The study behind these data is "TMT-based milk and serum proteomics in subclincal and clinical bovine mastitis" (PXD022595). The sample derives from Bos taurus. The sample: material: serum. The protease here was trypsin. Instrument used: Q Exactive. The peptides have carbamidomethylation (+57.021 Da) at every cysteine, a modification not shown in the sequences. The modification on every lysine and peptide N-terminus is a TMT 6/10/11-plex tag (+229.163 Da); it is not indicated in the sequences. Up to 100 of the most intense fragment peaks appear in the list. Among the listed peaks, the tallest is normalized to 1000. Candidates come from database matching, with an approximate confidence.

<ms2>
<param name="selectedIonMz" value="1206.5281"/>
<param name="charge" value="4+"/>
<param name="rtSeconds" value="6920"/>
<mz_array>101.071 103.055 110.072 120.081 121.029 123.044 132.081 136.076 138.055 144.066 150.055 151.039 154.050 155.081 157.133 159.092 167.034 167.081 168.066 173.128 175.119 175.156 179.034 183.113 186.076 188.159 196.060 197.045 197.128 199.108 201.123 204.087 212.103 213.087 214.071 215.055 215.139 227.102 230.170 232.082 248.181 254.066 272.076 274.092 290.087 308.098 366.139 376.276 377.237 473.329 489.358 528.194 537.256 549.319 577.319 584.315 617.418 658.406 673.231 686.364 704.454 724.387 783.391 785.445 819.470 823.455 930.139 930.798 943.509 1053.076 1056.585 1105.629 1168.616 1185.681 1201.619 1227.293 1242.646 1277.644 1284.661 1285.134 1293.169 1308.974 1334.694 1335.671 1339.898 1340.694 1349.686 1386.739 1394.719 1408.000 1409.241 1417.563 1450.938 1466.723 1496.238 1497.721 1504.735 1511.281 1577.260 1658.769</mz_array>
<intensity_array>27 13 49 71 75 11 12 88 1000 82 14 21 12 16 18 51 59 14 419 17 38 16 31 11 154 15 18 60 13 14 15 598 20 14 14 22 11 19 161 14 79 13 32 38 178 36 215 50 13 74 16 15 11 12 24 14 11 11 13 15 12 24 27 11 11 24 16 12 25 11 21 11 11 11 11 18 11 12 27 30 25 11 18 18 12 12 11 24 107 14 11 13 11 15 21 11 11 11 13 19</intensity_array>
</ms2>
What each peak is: 110.072 [immonium H], 120.081 [immonium F], 136.076 [immonium Y], 138.055 [ox HexNAc fragment], 144.066 [ox HexNAc fragment], 168.066 [ox HexNAc-2H2O], 173.128 [internal-TV-CO], 175.119 [y1], 183.113 [internal-TV-H2O], 186.076 [ox HexNAc-H2O], 201.123 [internal-TV], 204.087 [ox HexNAc], 230.170 [intact tag], 290.087 [ox NeuGc-H2O], 308.098 [ox NeuGc], 366.139 [ox HexHexNAc], 377.237 [b1], 528.194 [ox Hex2HexNAc], 549.319 [y4], 577.319 [b3], 584.315 [y10-H2O^2+], 686.364 [y5], 724.387 [b4], 785.445 [y6], 823.455 [b5], 930.139 [Y1^3+], 943.509 [y8], 1056.585 [y9], 1168.616 [y10-NH3], 1293.169 [Y0^2+], 1394.719 [Y1^2+], 1496.238 [Y2^2+], 1577.260 [Y3^2+]
Candidate: FAEFVN(+2236.76)ASAAYELGTVHNLFR isolated at M+1
Probability correct: 0.90
Molecular formula: C201[13C]4H314N35[15N]O96; Share of listed intensity explained: 72%; Bond coverage: 10 of 20; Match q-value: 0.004; Protein's organism: Bos taurus; Neutral mass: 4822.083 Da (M+1 peak)